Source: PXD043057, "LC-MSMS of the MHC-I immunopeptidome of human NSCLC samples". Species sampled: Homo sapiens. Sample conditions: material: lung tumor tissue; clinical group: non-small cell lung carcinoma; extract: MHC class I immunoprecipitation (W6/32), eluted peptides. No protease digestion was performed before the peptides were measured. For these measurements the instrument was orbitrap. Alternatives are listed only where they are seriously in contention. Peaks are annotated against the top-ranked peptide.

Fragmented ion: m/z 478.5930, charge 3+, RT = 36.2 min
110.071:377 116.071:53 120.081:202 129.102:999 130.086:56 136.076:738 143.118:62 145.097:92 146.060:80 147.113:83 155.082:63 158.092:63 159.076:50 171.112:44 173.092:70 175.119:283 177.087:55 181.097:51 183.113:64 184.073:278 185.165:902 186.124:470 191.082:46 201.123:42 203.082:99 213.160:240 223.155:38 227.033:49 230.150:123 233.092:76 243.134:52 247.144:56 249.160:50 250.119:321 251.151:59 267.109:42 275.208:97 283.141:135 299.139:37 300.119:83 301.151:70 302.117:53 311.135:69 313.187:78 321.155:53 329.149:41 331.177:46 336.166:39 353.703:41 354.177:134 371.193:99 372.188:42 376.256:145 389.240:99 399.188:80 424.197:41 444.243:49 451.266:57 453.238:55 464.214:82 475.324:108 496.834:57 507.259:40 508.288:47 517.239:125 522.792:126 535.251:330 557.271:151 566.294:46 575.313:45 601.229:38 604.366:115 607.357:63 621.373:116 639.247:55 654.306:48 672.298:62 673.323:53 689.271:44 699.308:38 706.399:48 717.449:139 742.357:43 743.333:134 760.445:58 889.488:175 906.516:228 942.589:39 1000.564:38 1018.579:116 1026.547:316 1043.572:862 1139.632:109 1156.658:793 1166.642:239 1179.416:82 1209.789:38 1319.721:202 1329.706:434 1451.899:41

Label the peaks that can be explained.
110.071 -> imm. H; 136.076 -> imm. Y; 158.092 -> y1-NH3; 175.119 -> y1; 250.119 -> a2; 321.155 -> y2-NH3; 329.149 -> b5++; 389.240 -> y6++; 451.266 -> y3; 621.373 -> y5; 760.445 -> y6-NH3; 889.488 -> y7-NH3; 906.516 -> y7; 1026.547 -> y8-NH3; 1043.572 -> y8; 1139.632 -> y9-NH3; 1156.658 -> y9; 1319.721 -> y10

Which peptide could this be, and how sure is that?
NYLHERGIIYR (0.99)